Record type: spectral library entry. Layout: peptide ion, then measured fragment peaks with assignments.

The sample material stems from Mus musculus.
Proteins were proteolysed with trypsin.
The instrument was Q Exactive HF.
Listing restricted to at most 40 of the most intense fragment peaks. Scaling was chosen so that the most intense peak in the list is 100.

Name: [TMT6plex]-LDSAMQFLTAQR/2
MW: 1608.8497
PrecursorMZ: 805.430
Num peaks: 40
101.072 8 Q immonium
104.053 6 M immonium
110.072 15
112.088 4 R-NH3 immonium
120.081 28 F immonium
136.076 6
155.082 5
158.093 6 y1-NH3
169.134 5
173.150 6
175.119 26 y1
176.160 6
183.150 6
186.153 5
188.160 10
197.129 5
200.103 4 internal AQ
229.167 4
230.171 100 intact tag
248.181 18
273.213 4
286.152 5 y2-NH3
301.208 5
315.260 14 a1
343.255 16 b1
376.277 17
377.239 4
458.282 21 b2
545.315 7 b3
588.355 5 a4
616.351 19 b4
747.393 15 b5
847.457 5 a6
875.452 23 b6
994.521 5 y8
1022.517 8 b7
1152.586 17 y10
1267.613 7 y11
1451.739 6
1452.739 13
Assignment confidence: 90%

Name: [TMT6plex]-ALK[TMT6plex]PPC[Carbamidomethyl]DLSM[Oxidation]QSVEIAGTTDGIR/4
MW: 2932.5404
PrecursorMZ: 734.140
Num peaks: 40
110.072 23
120.081 9
143.118 8
159.113 8
175.119 27 y1
201.124 8 internal LS
230.170 64 intact tag
301.208 8 b1
345.198 8
345.224 51 y3
376.277 33
386.279 43 b3²⁺
433.298 30
463.309 15
470.172 9 internal PPC[Carbamidomethyl]D
506.276 25
541.793 14
553.332 19
560.363 16
562.341 24
576.306 32
576.392 10
585.312 12
620.358 8
620.861 100 b7²⁺
652.398 13
675.419 15
677.403 33 b8²⁺
711.914 21 b9-H2O²⁺
719.369 37 y7
720.919 34 b9²⁺
762.436 10
771.551 25 b3
788.509 8
790.407 36 y8
794.434 9 b10²⁺
860.975 10
893.477 9 b12-NH3²⁺
903.490 16 y9
1032.534 15 y10
Assignment confidence: 90%

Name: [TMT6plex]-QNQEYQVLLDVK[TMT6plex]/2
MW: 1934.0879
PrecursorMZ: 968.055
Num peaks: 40
110.072 14
113.116 7
136.076 13 Y immonium
175.119 11
175.156 5
176.160 9
188.160 12
230.170 100 intact tag
247.197 6
292.129 6 internal YQ
330.234 22 a1
358.229 30 b1
376.276 47 y1
472.273 17 b2
473.256 25
475.345 65 y2
489.299 6
553.220 7
558.346 5
572.335 12 a3
586.342 6
590.372 15 y3
592.329 5
600.331 18 b3
701.379 15 a4
703.457 12 y4
712.349 5 b4-NH3
729.374 35 b4
816.540 15 y5
864.442 9 a5
892.438 23 b5
909.464 10
915.609 8 y6
992.503 10 a6
1003.472 7 b6-NH3
1020.497 39 b6
1091.563 6 a7
1119.565 19 b7
1232.648 11 b8
1460.761 10 b10
Assignment confidence: 99%

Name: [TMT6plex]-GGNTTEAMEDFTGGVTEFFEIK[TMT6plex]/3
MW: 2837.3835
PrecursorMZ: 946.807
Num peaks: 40
102.056 12 E immonium
104.053 19 M immonium
110.072 39
120.081 73 F immonium
230.171 58 intact tag
231.098 17 internal TE
235.108 8
261.091 9 internal ME
267.149 8
312.669 14
321.674 10
376.118 14 internal MED
376.276 100 y1
386.196 26
395.201 9
430.720 14
458.225 10
472.228 39
475.345 11
489.360 50 y2
532.267 8
545.763 22
559.304 15 b4
602.306 10
602.805 10
618.404 31 y3
621.310 13
642.342 9 b5-H2O
660.352 22 b5
761.400 14 a6
765.475 32 y4
789.395 75 b6
806.389 36
860.433 81 b7
912.540 25 y5
991.475 25 b8
1041.582 9 y6
1120.515 14 b9
1142.631 21 y7
1235.545 39 b10
Assignment confidence: 99%

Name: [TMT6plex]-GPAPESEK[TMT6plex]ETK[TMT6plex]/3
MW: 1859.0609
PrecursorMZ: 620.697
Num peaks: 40
101.072 5
110.072 12
120.081 6
156.123 5
173.150 8
175.119 9
176.160 6
186.153 7
188.160 10
227.103 4
230.170 100 intact tag
259.197 7 a1
287.192 15 b1
288.204 6
313.659 5
376.276 23 y1
415.704 5
427.287 15 a3
455.282 15 b3
463.309 6
477.324 10 y2
482.315 5 y4²⁺
489.252 4
590.354 6 y6²⁺
606.366 6 y3
626.307 5
653.385 4 a5
681.379 6 b5
703.402 16 y8²⁺
815.958 6
844.470 5
851.476 8
851.977 17
852.981 23
1248.671 4
1249.669 4
1250.678 6
1545.819 6
1549.844 6
1551.835 5
Assignment confidence: 99%

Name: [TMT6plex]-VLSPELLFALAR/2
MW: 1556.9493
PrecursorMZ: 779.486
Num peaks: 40
112.076 6
120.081 26 F immonium
136.076 7
138.092 5
158.093 8 y1-NH3
166.087 5
175.119 38 y1
176.160 5
186.153 5
188.160 10
227.103 15 internal PE
229.130 9 y2-NH3
230.171 100 intact tag
301.244 44 a1
329.239 50 b1
332.198 8 internal LFA
340.186 16 internal PEL
345.087 6
376.276 9
414.329 5 a2
427.220 7 internal LSPE
434.771 6
442.323 28 b2
501.360 6 a3
529.356 28 b3
540.304 9
577.348 6 y5
600.341 5 internal PELLF
671.378 6 internal PELLFA
755.452 34 b5
803.519 13 y7
868.536 32 b6
981.620 18 b7
1029.612 22 y9
1116.643 19 y10
1128.687 5 b8
1229.726 27 y11
1328.791 8
1399.836 12
1400.834 28
Assignment confidence: 99%